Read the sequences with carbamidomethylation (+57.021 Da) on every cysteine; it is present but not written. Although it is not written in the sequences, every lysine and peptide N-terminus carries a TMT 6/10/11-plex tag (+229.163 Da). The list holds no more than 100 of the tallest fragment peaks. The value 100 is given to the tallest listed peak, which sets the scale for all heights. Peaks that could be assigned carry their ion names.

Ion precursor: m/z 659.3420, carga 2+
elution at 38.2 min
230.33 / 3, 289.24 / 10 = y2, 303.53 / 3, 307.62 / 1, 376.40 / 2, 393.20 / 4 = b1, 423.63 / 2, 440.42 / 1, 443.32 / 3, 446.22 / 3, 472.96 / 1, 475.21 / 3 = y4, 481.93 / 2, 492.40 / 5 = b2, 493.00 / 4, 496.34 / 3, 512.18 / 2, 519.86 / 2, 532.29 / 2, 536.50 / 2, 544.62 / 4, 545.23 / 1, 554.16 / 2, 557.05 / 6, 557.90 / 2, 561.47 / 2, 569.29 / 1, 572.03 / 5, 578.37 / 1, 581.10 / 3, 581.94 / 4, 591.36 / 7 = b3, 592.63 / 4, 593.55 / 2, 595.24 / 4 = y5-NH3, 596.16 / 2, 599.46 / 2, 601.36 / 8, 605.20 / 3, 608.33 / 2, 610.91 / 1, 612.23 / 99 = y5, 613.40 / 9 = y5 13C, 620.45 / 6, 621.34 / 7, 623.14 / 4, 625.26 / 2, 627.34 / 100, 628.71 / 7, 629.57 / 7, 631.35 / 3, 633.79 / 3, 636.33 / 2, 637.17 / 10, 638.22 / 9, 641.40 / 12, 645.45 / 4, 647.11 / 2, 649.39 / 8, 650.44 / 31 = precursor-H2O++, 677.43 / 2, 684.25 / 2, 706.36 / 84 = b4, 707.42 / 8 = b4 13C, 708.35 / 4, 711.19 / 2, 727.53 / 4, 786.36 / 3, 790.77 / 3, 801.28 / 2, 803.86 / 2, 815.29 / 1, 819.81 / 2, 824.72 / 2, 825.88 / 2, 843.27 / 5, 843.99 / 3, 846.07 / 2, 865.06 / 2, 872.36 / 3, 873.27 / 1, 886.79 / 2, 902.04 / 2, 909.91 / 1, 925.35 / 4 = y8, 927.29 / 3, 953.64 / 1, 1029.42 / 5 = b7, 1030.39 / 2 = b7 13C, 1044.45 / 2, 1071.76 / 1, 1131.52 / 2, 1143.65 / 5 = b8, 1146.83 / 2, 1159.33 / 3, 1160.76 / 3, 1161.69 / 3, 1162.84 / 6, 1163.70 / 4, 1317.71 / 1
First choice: YVVDHGQ[+0.9840]NR (98%)
Modifications: deamidation on Q7; Chemical formula: C54[13C]4H89N16[15N]O18; Precursor error: +1.4 ppm; Matched intensity: 44%; Backbone bonds with an ion: 7 of 8; From protein: dihydropyrimidine dehydrogenase (NADP(+)) (PAPYR_2780, A0ABQ8UP25); Protein positions: 413-421; Protein's organism: Paratrimastix pyriformis; Neutral mass: 1316.669 Da; Residues whose order the peaks leave open: G6-Q7

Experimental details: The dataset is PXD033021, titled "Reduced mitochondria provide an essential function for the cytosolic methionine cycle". The sample was taken from Paratrimastix pyriformis. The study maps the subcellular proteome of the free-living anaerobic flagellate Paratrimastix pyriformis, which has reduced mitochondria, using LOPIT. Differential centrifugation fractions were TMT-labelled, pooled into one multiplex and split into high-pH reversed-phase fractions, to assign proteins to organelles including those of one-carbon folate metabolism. Sample conditions: material: cells; tmt channels: differential centrifugation subcellular fractions (LOPIT). Protein cleavage by trypsin. Fragmentation: CID; instrument: Orbitrap Fusion. Fragments were measured at unit resolution, so match them within 0.5 m/z.